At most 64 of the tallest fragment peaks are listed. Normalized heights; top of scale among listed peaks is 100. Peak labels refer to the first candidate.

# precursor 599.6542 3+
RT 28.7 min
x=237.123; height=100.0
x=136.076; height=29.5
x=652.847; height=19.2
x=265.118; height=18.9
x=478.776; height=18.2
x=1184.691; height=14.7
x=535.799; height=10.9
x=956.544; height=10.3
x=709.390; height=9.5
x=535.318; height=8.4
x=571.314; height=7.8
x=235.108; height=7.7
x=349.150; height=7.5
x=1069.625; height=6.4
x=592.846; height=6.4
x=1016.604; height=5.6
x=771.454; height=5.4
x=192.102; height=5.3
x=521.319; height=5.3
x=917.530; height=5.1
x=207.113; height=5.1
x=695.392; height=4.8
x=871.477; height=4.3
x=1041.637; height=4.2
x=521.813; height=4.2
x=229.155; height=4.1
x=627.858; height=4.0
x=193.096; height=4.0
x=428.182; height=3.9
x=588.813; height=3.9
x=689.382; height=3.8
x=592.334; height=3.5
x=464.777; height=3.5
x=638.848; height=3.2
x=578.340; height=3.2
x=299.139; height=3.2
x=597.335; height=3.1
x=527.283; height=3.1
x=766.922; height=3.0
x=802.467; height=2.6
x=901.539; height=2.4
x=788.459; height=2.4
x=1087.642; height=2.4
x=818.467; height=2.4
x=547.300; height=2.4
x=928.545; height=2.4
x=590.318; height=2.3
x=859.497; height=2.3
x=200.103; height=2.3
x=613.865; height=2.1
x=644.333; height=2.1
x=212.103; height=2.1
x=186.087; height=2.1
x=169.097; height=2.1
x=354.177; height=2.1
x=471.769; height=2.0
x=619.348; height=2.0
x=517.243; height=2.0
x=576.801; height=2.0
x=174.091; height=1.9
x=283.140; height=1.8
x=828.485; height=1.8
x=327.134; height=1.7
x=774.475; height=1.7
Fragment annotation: 229.155 is y2 +IP; 818.467 is y7; 917.530 is y8 +V; 1016.604 is y9 +V; 1087.642 is y10 +A; 1184.691 is y11 +P; 592.846 is y11++; 766.922 is y14++ +YAN; 265.118 is b2 +TY; 428.182 is b3 +Y; 237.123 is a2; 169.097 is internal PA; 186.087 is internal AN; 200.103 is internal AQ; 207.113 is internal YA-CO; 212.103 is internal NP; 235.108 is internal YA; 283.140 is internal ANP; 299.139 is internal YY-CO; 327.134 is internal YY; 349.150 is internal YAN; 354.177 is internal ANPA; 547.300 is internal PHAQI; 136.076 is Imm-Y
Match: TYYANPAVVRPHAQIP [99%]
Modifications: none; Elemental formula: C83H125N23O22; Share of listed intensity explained: 55%; Backbone bonds with an ion: 8 of 15; Neutral mass: 1795.941 Da; Order not shown by the fragments: T1-Y2, A4-N5, R10-Q14, I15-P16

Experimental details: The sample under study is from Homo sapiens. Experimental condition: material: breast milk. The peptide ions were fragmented by HCD.